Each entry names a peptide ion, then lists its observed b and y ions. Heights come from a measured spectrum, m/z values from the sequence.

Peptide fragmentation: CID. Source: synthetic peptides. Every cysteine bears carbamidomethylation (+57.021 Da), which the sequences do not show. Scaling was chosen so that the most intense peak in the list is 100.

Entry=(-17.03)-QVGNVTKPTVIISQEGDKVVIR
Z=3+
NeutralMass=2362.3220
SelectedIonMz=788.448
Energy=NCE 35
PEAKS
1749.902;4.0 (b17)
1577.853;1.0 (b15)
1448.811;1.0 (b14)
1356.785;3.0 (y12)
1320.752;1.0 (b13)
1243.700;12.0 (y11)
1233.720;7.0 (b12)
1130.616;39.0 (y10)
1120.636;15.0 (b11)
1095.112;2.0 (b21^2)
1043.584;13.0 (y9)
1038.570;3.0 (b20^2)
1007.552;20.0 (b10)
991.586;14.0 (y18^2)
989.036;9.0 (b19^2)
942.052;84.0 (y17^2)
915.526;28.0 (y8)
908.484;3.0 (b9)
891.528;32.0 (y16^2)
875.455;1.0 (b17^2)
827.480;100.0 (y15^2)
778.954;6.0 (y14^2)
729.462;6.0 (y6)
728.430;4.0 (y13^2)
724.909;2.0 (b14^2)
710.383;2.0 (b7)
678.896;5.0 (y12^2)
660.880;2.0 (b13^2)
622.354;11.0 (y11^2)
617.364;2.0 (b12^2)
614.435;45.0 (y5)
582.288;12.0 (b6)
565.812;22.0 (y10^2)
560.822;3.0 (b11^2)
522.296;2.0 (y9^2)
504.280;4.0 (b10^2)
486.340;12.0 (y4)
481.241;25.0 (b5)
458.267;4.0 (y8^2)
454.745;2.0 (b9^2)
393.745;5.0 (y7^2)
387.271;8.0 (y3)
382.172;9.0 (b4)
307.721;5.0 (y5^2)
288.203;2.0 (y2)

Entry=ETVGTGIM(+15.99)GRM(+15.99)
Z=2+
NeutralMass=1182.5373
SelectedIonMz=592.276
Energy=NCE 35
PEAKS
1018.499;28.0 (b10)
953.454;8.0 (y9)
854.386;61.0 (y8)
805.376;7.0 (b8)
797.364;21.0 (y7)
696.317;100.0 (y6)
658.341;5.0 (b7)
639.295;21.0 (y5)
545.257;3.0 (b6)
527.755;28.0 (y10^2)
526.211;72.0 (y4)
509.753;28.0 (b10^2)
488.235;7.0 (b5)
477.231;78.0 (y9^2)
427.697;48.0 (y8^2)
399.186;11.0 (y7^2)
379.176;63.0 (y3)
348.662;2.0 (y6^2)
330.166;4.0 (b3)
322.154;4.0 (y2)
231.098;3.0 (b2)

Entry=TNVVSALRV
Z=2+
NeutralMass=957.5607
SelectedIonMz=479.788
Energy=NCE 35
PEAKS
841.489;6.0 (b8)
743.477;37.0 (y7)
685.388;5.0 (b7)
644.409;86.0 (y6)
572.304;4.0 (b6)
545.341;72.0 (y5)
501.267;6.0 (b5)
458.309;19.0 (y4)
429.264;4.0 (y8^2)
421.248;100.0 (b8^2)
414.235;29.0 (b4)
387.271;14.0 (y3)
372.242;4.0 (y7^2)
315.166;50.0 (b3)
274.187;9.0 (y2)
216.098;38.0 (b2)

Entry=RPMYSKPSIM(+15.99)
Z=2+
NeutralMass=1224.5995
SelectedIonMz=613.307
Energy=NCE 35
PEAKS
1069.506;11.0 (y9)
1060.561;16.0 (b9)
972.453;3.0 (y8)
947.477;4.0 (b8)
860.445;3.0 (b7)
841.412;2.0 (y7)
763.392;100.0 (b6)
678.349;3.0 (y6)
635.297;15.0 (b5)
591.317;9.0 (y5)
548.265;20.0 (b4)
535.256;3.0 (y9^2)
530.784;61.0 (b9^2)
474.242;6.0 (b8^2)
463.222;59.0 (y4)
430.726;5.0 (b7^2)
421.210;3.0 (y7^2)
385.202;7.0 (b3)
382.200;1.0 (b6^2)
366.169;2.0 (y3)
279.137;12.0 (y2)
254.161;6.0 (b2)

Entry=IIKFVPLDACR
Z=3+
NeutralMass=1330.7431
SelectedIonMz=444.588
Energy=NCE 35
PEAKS
811.544;5.0 (b7)
731.350;7.0 (y6)
698.460;8.0 (b6)
634.298;13.0 (y5)
609.837;22.0 (y10^2)
601.407;35.0 (b5)
553.295;96.0 (y9^2)
521.214;100.0 (y4)
502.339;1.0 (b4)
499.308;4.0 (b9^2)
489.247;2.0 (y8^2)
463.789;22.0 (b8^2)
415.713;4.0 (y7^2)
406.187;94.0 (y3)
366.179;98.0 (y6^2)
349.734;45.0 (b6^2)
335.150;8.0 (y2)
301.207;3.0 (b5^2)
261.110;9.0 (y4^2)
227.175;12.0 (b2)
203.597;2.0 (y3^2)

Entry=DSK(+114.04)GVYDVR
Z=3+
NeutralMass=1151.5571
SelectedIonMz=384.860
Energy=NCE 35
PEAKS
708.367;2.0 (y6)
651.346;1.0 (y5)
601.294;21.0 (b5)
552.278;100.0 (y4)
502.226;6.0 (b4)
489.730;1.0 (b8^2)
475.756;30.0 (y7^2)
445.204;7.0 (b3)
440.196;5.0 (b7^2)
389.214;17.0 (y3)
354.687;13.0 (y6^2)
326.177;5.0 (y5^2)
301.151;59.0 (b5^2)
276.642;67.0 (y4^2)
274.187;29.0 (y2)
251.616;1.0 (b4^2)
203.066;7.0 (b2)
195.111;1.0 (y3^2)
175.119;7.0 (y1)

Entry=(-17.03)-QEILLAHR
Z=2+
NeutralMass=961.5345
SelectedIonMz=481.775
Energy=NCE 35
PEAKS
788.430;5.0 (b7)
722.467;3.0 (y6)
651.371;4.0 (b6)
609.383;16.0 (y5)
580.334;18.0 (b5)
496.299;56.0 (y4)
467.250;51.0 (b4)
426.259;2.0 (y7^2)
383.215;100.0 (y3)
361.737;13.0 (y6^2)
354.166;33.0 (b3)
312.178;28.0 (y2)
305.195;11.0 (y5^2)
248.653;2.0 (y4^2)
241.082;2.0 (b2)
175.119;9.0 (y1)

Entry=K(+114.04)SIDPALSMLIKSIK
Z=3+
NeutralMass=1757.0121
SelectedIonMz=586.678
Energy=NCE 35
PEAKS
1283.703;4.0 (b11)
1200.738;2.0 (y11)
1170.619;3.0 (b10)
1057.535;6.0 (b9)
1032.649;7.0 (y9)
926.494;9.0 (b8)
919.565;33.0 (y8)
839.462;13.0 (b7)
832.532;18.0 (y7)
806.461;8.0 (b14^2)
758.444;30.0 (y14^2)
749.919;21.0 (b13^2)
726.378;41.0 (b6)
714.928;44.0 (y13^2)
706.403;4.0 (b12^2)
701.492;37.0 (y6)
658.386;18.0 (y12^2)
655.341;4.0 (b5)
642.355;4.0 (b11^2)
600.873;100.0 (y11^2)
588.408;3.0 (y5)
558.288;29.0 (b4)
552.346;4.0 (y10^2)
529.271;6.0 (b9^2)
516.828;16.0 (y9^2)
475.324;15.0 (y4)
463.751;11.0 (b8^2)
460.286;32.0 (y8^2)
443.261;7.0 (b3)
420.235;9.0 (b7^2)
416.770;8.0 (y7^2)
363.693;3.0 (b6^2)
351.250;5.0 (y6^2)
347.229;24.0 (y3)
330.177;8.0 (b2)
328.174;2.0 (b5^2)
294.708;1.0 (y5^2)
260.197;2.0 (y2)

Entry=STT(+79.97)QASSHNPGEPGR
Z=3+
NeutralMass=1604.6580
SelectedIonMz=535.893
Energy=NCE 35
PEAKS
994.363;4.0 (b9)
880.320;2.0 (b8)
759.820;1.0 (y14^2)
726.353;4.0 (y7)
716.280;8.0 (b14^2)
709.296;19.0 (y13^2)
687.770;7.0 (b13^2)
656.229;9.0 (b6)
639.243;15.0 (b12^2)
618.789;33.0 (y12^2)
612.310;35.0 (y6)
569.197;7.0 (b5)
554.760;46.0 (y11^2)
546.211;8.0 (b10^2)
519.242;48.0 (y10^2)
515.257;41.0 (y5)
498.160;31.0 (b4)
497.685;100.0 (b9^2)
475.726;15.0 (y9^2)
458.236;10.0 (y4)
440.663;50.0 (b8^2)
432.210;12.0 (y8^2)
370.101;5.0 (b3)
363.680;4.0 (y7^2)
329.193;22.0 (y3)
306.659;20.0 (y6^2)
232.140;1.0 (y2)
189.087;5.0 (b2)
175.119;3.0 (y1)

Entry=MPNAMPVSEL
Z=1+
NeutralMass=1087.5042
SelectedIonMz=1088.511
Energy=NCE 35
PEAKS
957.417;78.0 (b9)
860.418;3.0 (y8)
828.374;9.0 (b8)
746.375;4.0 (y7)
741.342;25.0 (b7)
675.338;16.0 (y6)
642.274;3.0 (b6)
545.221;45.0 (b5)
544.298;100.0 (y5)
414.181;14.0 (b4)
348.177;3.0 (y3)
343.143;1.0 (b3)

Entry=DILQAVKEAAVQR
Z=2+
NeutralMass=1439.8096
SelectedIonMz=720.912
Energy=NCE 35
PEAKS
1212.706;6.0 (y11)
1099.622;27.0 (y10)
971.563;82.0 (y9)
968.541;2.0 (b9)
900.526;76.0 (y8)
897.504;2.0 (b8)
801.458;100.0 (y7)
673.363;22.0 (y6)
663.399;71.0 (y12^2)
640.366;14.0 (b6)
633.856;2.0 (b12^2)
606.857;83.0 (y11^2)
550.315;30.0 (y10^2)
544.320;6.0 (y5)
541.298;64.0 (b5)
520.293;1.0 (b10^2)
486.285;11.0 (y9^2)
484.774;4.0 (b9^2)
473.283;6.0 (y4)
470.261;8.0 (b4)
450.767;4.0 (y8^2)
402.246;6.0 (y3)
401.233;1.0 (y7^2)
384.734;3.0 (b7^2)
342.202;14.0 (b3)
337.185;1.0 (y6^2)
303.178;12.0 (y2)
229.118;13.0 (b2)

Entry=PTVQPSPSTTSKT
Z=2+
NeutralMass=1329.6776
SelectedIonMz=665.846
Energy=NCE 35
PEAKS
1233.632;1.0 (y12)
1132.584;11.0 (y11)
1083.532;9.0 (b11)
1033.516;9.0 (y10)
996.500;5.0 (b10)
905.457;100.0 (y9)
895.452;3.0 (b9)
808.405;4.0 (y8)
794.404;2.0 (b8)
721.373;9.0 (y7)
624.320;1.0 (y6)
617.320;3.0 (y12^2)
610.320;7.0 (b6)
606.317;5.0 (b12^2)
566.796;2.0 (y11^2)
537.288;2.0 (y5)
523.287;2.0 (b5)
517.262;1.0 (y10^2)
453.232;2.0 (y9^2)
436.240;2.0 (y4)
426.235;27.0 (b4)
335.193;1.0 (y3)
312.664;4.0 (y6^2)
298.176;4.0 (b3)
248.160;1.0 (y2)
199.108;2.0 (b2)

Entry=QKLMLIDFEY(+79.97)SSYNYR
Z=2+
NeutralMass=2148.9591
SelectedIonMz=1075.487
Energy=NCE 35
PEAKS
1893.813;3.0 (y14)
1780.729;6.0 (y13)
1649.688;27.0 (y12)
1536.604;36.0 (y11)
1423.520;96.0 (y10)
1308.493;100.0 (y9)
1161.425;16.0 (y8)
1032.382;42.0 (y7)
1011.458;6.0 (y15^2)
989.549;3.0 (b8)
988.431;1.0 (b15^2)
947.410;11.0 (y14^2)
906.899;1.0 (b14^2)
890.868;6.0 (y13^2)
842.480;8.0 (b7)
825.348;76.0 (y12^2)
789.353;36.0 (y6)
712.264;4.0 (y10^2)
702.321;19.0 (y5)
615.289;10.0 (y4)
614.369;1.0 (b5)
452.225;12.0 (y3)
370.245;1.0 (b3)
338.182;7.0 (y2)

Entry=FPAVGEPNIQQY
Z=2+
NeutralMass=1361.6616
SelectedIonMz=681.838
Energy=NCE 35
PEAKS
1181.595;10.0 (b11)
1053.536;79.0 (b10)
1047.510;2.0 (y9)
948.442;10.0 (y8)
925.478;100.0 (b9)
891.421;3.0 (y7)
812.394;22.0 (b8)
762.378;64.0 (y6)
665.325;5.0 (y5)
601.298;95.0 (b6)
551.282;3.0 (y4)
438.198;27.0 (y3)
415.234;12.0 (b4)
316.166;3.0 (b3)
310.140;28.0 (y2)